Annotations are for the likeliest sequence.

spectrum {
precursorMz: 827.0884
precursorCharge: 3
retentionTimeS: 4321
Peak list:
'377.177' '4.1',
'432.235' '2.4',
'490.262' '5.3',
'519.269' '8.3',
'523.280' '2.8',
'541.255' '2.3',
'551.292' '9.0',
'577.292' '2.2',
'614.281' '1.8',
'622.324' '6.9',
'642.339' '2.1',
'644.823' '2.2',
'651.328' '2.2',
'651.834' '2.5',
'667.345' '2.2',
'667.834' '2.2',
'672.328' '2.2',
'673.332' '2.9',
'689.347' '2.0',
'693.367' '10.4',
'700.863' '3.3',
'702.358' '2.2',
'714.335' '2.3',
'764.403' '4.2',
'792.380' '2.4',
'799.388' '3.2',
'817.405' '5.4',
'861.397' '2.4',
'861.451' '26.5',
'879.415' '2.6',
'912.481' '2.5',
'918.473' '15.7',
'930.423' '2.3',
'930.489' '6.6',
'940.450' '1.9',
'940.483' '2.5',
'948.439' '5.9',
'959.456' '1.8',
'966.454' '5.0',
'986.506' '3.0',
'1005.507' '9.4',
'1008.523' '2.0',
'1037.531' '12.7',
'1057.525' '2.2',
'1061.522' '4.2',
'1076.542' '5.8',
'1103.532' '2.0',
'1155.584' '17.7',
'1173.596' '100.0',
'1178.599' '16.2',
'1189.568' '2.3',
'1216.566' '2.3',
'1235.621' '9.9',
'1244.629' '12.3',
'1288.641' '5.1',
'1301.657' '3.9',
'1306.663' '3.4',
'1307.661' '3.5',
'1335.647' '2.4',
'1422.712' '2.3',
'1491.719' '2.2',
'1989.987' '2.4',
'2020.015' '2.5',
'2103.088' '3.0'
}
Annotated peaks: y5 at 551.292 | y6 +A at 622.324 | y7 +A at 693.367 | y8 +A at 764.403 | y9 +P at 861.451 | y10 +G at 918.473 | y11 +S at 1005.507 | y12 +A at 1076.542 | y13 +P at 1173.596 | y14 +A at 1244.629 | y15 +G at 1301.657 | y15++ at 651.328 | y16++ +V at 700.863 | y22 at 1989.987 | y23 +L at 2103.088 | b3 +TFQ at 377.177 | b4 +L at 490.262 | b5 +S at 577.292 | b7 +SQ at 792.380 | b8 +S at 879.415 | b9 +S at 966.454 | b11 +LV at 1178.599 | b12 +G at 1235.621 | b13 +A at 1306.663 | y13-H2O at 1155.584 | y22-H2O++ at 986.506 | b8-H2O at 861.397 | b9-H2O at 948.439 | b10-H2O at 1061.522 | b13-H2O at 1288.641 | y15++ isotope at 651.834 | b13 isotope at 1307.661
Peptide: TFQLSSQSSLVGAPASGPAAAGAFTR - near certain, 99%
Modifications: none
Molecular formula: C108H171N31O36
Share of listed intensity explained: 76%
Bond coverage: 18 of 25
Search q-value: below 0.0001
Protein: chitinase (LOC116043514, A0A8D0AGS5)
Position in protein: 270-295
Measured neutral mass: 2478.243 Da

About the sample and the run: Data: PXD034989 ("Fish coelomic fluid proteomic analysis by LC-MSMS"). Protease for the digest: trypsin. MS/MS acquired on timsTOF Pro.